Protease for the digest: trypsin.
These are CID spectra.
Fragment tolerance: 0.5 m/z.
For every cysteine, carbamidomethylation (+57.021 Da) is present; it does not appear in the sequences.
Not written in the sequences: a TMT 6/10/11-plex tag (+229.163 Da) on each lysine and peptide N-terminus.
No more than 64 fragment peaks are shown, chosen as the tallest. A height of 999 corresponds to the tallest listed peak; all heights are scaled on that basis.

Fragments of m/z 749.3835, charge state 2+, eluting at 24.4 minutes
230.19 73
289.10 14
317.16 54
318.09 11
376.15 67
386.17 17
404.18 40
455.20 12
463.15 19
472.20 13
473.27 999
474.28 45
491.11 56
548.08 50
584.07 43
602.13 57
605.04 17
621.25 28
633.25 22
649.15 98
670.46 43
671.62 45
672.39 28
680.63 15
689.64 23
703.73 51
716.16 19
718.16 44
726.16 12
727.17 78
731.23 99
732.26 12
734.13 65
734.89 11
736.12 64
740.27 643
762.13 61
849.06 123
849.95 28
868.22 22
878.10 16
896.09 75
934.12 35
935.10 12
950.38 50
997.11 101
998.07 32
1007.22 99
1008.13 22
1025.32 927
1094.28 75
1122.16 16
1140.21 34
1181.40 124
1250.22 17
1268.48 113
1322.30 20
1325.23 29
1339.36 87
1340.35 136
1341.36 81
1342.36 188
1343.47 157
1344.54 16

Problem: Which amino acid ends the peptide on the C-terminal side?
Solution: Lysine, i.e. K.

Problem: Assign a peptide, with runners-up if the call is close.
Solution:
1) SSSGTSCEPK, probability 0.99

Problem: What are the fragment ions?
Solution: y2 +PK 473.27, y3 +E 602.13, y4 +C 762.13, y5 +S 849.06, y6 +T 950.38, y9 +SSG 1181.40, b1 +S 317.16, b2 +S 404.18, b3 +S 491.11, b4 +G 548.08, b5 +T 649.15, b6 +S 736.12, b7 +C 896.09, b8 +E 1025.32, y3-H2O 584.07, b6-H2O 718.16, a7 868.22, a8 997.11, y7 or b8-H2O 1007.22, precursor-H2O++ 740.27, y2 iso1 474.28, y5 iso1 849.95

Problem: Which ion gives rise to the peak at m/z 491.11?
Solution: Ion b3 is the peak at m/z 491.11: the first 3 residues (SSS), charge 1+.

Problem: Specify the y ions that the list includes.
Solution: y2, y3, y4, y5, y6 and y9.